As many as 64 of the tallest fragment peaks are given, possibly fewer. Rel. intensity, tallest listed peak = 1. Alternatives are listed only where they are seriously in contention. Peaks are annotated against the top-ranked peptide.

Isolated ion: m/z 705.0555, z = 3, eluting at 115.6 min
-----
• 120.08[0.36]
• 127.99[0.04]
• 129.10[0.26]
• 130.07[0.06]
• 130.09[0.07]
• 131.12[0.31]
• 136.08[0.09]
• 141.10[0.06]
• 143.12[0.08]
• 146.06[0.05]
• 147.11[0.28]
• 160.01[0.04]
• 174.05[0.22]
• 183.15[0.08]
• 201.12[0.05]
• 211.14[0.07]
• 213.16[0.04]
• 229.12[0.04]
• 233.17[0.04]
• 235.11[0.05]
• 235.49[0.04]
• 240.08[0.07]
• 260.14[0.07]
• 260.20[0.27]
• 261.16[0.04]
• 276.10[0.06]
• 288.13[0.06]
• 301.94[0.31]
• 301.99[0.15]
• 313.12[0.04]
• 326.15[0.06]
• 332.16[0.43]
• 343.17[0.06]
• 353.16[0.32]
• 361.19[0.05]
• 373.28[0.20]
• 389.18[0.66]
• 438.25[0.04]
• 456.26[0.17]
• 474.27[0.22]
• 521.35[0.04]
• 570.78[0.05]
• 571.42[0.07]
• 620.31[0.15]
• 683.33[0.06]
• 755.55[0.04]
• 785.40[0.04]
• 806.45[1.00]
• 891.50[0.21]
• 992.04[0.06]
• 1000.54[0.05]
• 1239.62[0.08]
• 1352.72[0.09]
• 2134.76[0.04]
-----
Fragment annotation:
806.45 y14 2+
389.18 b3
332.16 b2
147.11 y1
260.20 y2
129.10 y1-H2O
891.50 y16 2+
373.28 y3
183.15 internal IP-CO
571.42 y5
130.09 y1-NH3
211.14 internal IP
683.33 internal PLLEDD
276.10 internal W(+31.99)G
1000.54 y17 2+
361.19 a3
Likeliest peptide: IW(+31.99)GIPLLEDDRSDVVLLK [0.40]

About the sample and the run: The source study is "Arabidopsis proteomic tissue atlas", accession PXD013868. Organism of origin: Arabidopsis thaliana. Conditions of this sample: strain: Columbia-0; genotype: wild type. Protease: trypsin. Fragment spectra were generated by HCD and measured on Q Exactive HF.